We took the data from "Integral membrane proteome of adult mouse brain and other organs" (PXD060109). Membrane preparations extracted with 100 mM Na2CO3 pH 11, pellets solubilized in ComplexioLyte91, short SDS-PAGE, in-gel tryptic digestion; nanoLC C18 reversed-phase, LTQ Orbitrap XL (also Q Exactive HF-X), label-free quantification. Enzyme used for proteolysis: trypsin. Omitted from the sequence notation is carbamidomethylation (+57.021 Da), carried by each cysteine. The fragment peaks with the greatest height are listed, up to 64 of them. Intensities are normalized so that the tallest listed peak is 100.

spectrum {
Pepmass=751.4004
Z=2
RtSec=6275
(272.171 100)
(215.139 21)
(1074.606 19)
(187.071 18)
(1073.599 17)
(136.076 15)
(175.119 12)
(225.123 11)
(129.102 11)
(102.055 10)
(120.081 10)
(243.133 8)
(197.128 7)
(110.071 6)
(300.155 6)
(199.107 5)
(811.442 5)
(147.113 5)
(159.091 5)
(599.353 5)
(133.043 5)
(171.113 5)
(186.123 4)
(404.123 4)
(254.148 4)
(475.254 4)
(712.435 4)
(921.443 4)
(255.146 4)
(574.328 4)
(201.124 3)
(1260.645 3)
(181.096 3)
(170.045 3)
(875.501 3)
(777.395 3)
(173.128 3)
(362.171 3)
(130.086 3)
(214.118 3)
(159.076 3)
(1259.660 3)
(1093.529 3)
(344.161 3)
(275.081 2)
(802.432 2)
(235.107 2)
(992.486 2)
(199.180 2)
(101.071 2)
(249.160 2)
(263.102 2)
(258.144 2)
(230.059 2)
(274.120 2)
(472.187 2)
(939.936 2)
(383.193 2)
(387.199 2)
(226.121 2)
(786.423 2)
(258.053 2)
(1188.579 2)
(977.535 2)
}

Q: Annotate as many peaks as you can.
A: a1 = 102.055; Imm-Y = 136.076; internal GE-CO = 159.076; internal LG = 171.113; y1 = 175.119; internal PT-H2O = 181.096; internal GE = 187.071; internal PT = 199.107; a2 = 215.139; b2-H2O = 225.123; b2 = 243.133; y2-NH3 = 255.146; y2 = 272.171; b3 = 300.155; internal PTY-H2O = 344.161; internal PTY = 362.171; y3 = 387.199; internal PTYL = 475.254; internal PTYLV = 574.328; y5 = 599.353; y6 = 712.435; y7 = 875.501; y9 = 1073.599; y9 isotope = 1074.606; y11 = 1259.660

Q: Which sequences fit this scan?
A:
1) ELGEPTYLVIDPR (very strong, 99%)

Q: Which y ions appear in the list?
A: y1, y2, y3, y5, y6, y7, y9 and y11.

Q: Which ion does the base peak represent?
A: The ion at m/z 272.171 is y2, corresponding to the last 2 residues (PR), charge 1+.

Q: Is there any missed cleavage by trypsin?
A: There are none.

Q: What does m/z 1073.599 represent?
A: At m/z 1073.599: y9, corresponding to the last 9 residues (PTYLVIDPR), charge 1+.